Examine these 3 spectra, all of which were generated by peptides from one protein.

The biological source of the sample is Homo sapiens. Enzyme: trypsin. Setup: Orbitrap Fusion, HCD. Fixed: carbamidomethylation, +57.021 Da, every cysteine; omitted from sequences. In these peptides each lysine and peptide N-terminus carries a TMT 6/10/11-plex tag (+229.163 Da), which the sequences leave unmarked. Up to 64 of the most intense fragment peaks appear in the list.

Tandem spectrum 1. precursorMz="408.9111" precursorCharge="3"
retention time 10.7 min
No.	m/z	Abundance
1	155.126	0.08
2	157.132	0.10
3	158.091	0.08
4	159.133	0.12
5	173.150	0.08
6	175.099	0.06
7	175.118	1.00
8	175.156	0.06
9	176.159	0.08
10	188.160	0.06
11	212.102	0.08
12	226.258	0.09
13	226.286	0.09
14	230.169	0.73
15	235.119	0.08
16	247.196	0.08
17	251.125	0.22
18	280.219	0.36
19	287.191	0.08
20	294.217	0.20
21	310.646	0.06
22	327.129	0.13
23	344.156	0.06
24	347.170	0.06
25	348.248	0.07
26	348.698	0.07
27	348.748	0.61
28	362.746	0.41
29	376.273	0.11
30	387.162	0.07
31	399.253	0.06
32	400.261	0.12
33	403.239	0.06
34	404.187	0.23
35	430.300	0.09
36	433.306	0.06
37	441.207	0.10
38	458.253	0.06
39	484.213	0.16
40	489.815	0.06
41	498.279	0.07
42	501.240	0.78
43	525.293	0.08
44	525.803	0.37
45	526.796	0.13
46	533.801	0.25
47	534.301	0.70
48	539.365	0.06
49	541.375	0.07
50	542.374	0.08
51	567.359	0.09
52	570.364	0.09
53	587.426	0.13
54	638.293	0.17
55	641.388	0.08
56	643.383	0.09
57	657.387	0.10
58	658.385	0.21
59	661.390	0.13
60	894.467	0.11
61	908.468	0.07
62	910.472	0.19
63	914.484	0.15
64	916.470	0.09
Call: KHPGGDR, 99%
Ion assignments:
y1	175.118
y3	347.170
y4	404.187
y5	501.240
y5 2+	251.125
y6	638.293
b1	587.426
b1 2+	294.217
b2 2+	362.746
b6 2+	525.803
y1-NH3	158.091
y4-NH3	387.162
y5-NH3	484.213
y6-H2O 2+	310.646
prec-NH3 3+	403.239
internal PGG	212.102
internal PGGD	327.129
tag ion	230.169

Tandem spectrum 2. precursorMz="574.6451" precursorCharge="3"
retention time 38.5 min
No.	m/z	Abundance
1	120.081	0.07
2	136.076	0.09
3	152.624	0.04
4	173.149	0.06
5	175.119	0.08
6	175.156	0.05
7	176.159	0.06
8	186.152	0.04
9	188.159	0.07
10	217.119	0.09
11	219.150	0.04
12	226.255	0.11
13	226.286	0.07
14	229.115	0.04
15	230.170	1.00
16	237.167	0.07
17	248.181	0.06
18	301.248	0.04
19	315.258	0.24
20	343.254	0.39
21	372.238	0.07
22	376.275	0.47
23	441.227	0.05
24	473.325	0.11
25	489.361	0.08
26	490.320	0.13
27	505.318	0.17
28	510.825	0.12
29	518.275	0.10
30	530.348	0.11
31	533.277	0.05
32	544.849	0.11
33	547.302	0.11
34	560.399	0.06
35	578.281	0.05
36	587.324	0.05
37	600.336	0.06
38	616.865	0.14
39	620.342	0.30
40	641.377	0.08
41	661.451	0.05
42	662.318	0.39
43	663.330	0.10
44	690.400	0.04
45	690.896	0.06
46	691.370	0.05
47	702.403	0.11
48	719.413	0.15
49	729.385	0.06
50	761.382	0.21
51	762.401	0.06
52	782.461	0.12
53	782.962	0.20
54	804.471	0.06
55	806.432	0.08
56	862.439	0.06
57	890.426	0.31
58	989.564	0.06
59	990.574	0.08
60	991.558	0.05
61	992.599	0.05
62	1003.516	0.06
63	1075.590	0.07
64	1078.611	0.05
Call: DSTEVEIVDEK, 99%
Ion assignments:
y1	376.275
y2	505.318
y3	620.342
y4	719.413
b3	533.277
b4	662.318
b5	761.382
b6	890.426
b7	1003.516
a6	862.439
tag ion	230.170

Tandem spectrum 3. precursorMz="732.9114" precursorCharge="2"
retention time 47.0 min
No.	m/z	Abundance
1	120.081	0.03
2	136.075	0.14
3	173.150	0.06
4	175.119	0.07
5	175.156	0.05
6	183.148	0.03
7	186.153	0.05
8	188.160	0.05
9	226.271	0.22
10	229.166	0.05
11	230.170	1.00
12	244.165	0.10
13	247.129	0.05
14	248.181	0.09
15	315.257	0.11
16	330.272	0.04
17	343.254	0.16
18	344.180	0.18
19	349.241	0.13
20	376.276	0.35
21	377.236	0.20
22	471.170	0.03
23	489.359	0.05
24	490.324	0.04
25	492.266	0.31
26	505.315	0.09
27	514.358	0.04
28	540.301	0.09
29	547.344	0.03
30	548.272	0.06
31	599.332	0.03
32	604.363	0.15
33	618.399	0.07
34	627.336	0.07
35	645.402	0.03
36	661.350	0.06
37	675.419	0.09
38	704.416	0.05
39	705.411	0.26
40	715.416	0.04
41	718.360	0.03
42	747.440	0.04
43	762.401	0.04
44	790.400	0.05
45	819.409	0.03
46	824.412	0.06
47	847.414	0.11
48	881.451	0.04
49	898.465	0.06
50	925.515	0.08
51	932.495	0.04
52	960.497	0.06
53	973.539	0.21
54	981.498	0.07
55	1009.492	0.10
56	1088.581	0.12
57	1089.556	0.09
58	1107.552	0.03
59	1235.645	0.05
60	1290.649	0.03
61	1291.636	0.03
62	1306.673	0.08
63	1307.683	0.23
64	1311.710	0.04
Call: FYSYGLEK, 99%
Ion assignments:
y1	376.276
y2	505.315
y3	618.399
y4	675.419
y6	925.515
y7	1088.581
b1	377.236
b2	540.301
b3	627.336
b4	790.400
b5	847.414
b6	960.497
b7	1089.556
a1	349.241
a3	599.332
a4	762.401
immonium F	120.081
immonium Y	136.075
tag ion	230.170

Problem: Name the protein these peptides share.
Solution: La-related protein 1B (LARP1B, Q659C4).

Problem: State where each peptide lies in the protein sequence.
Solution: DSTEVEIVDEK (275-285), KHPGGDR (460-466), FYSYGLEK (779-786).

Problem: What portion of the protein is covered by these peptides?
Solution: 26 of 914 residues, which is 3%.